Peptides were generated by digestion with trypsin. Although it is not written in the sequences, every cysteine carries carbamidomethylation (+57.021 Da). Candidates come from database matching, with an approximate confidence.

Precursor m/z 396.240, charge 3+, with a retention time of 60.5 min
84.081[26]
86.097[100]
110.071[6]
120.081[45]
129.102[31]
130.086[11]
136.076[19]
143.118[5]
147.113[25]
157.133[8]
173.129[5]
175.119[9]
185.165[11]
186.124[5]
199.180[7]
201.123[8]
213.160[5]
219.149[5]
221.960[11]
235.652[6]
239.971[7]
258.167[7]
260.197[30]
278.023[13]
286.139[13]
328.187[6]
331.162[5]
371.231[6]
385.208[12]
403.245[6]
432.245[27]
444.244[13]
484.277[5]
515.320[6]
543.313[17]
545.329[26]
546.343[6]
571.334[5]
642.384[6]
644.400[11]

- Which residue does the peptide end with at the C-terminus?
  K, lysine.

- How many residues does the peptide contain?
  Length: 11 residues.

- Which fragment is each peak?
  immonium K-NH3: 84.08
immonium L/I: 86.10
y1-H2O: 129.10
y1-NH3: 130.09
y1: 147.11
internal-LV-CO: 185.17
internal-LV: 213.16
y2: 260.20
internal-IGD: 286.14
internal-DLV: 328.19
b3: 331.16
internal-VIGD: 385.21
y4: 432.25
b4: 444.24
a5: 515.32
b5: 543.31
y5: 545.33
b6: 642.38
y6: 644.40

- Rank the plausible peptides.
  SKDLVVIGDIK [99%]

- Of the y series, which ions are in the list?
  y1, y2, y4, y5 and y6.

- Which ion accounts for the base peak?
  The m/z 86.097 peak is immonium L/I, meaning the immonium ion of leucine or isoleucine.